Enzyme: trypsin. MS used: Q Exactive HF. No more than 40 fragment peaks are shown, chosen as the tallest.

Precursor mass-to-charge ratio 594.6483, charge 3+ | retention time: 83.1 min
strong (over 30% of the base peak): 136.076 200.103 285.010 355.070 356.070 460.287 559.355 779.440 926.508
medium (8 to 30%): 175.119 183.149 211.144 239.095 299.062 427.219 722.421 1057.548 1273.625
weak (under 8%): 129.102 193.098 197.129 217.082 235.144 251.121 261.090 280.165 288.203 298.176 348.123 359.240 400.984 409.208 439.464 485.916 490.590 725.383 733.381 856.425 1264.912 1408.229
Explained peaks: b2 at 200.10 | y7 at 779.44 | y4 at 460.29 | immonium Y at 136.08 | y5 at 559.36 | y8 at 926.51 | int PL-CO at 183.15 | int PLSE at 427.22 | y6 at 722.42 | y11 at 1273.63 | y1 at 175.12 | int PL at 211.14 | y9 at 1057.55 | y3 at 359.24 | b8 at 856.43 | b7 at 725.38 | int PLS-H2O at 280.17 | int PLS at 298.18 | y2 at 288.20 | int VP at 197.13 | int SE at 217.08 | y13-H2O^2+ at 733.38 | int SEM at 348.12 | int EM at 261.09
Candidates, best first:
#1 AQVPLSEMFGYVTALR - very strong, 99%
Monoisotopic mass: 1780.9182 Da; Precursor mass error: +2.7 ppm; Explained intensity: 71%; Cleavages seen: 11 of 15; Neutral mass: 1780.923 Da